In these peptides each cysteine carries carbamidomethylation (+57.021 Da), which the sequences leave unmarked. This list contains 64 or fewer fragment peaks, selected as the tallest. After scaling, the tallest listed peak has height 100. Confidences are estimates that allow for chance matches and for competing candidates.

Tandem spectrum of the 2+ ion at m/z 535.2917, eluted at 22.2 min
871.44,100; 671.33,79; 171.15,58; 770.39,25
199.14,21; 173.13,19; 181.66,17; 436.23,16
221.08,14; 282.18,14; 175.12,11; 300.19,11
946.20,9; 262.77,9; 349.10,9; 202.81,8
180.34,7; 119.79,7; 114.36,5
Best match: VVTVSSQGHR
ID confidence: fairly high
Calculated monoisotopic mass: 1068.5676 Da | Mass error: +1.2 ppm | Matched intensity: 76% | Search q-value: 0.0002 | Measured neutral mass: 1068.569 Da
Peak assignments:
871.44,100 <y8>; 671.33,79 <y6>; 171.15,58 <a2>; 770.39,25 <y7>
199.14,21 <b2>; 173.13,19 <?>; 181.66,17 <?>; 436.23,16 <y8(2+)>
221.08,14 <?>; 282.18,14 <b3-H2O>; 175.12,11 <y1>; 300.19,11 <b3>
946.20,9 <?>; 262.77,9 <?>; 349.10,9 <?>; 202.81,8 <?>
180.34,7 <?>; 119.79,7 <?>; 114.36,5 <?>

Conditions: Sample origin: Mycobacterium tuberculosis H37Rv. The sample was digested using trypsin. Instrument used: Orbitrap Eclipse.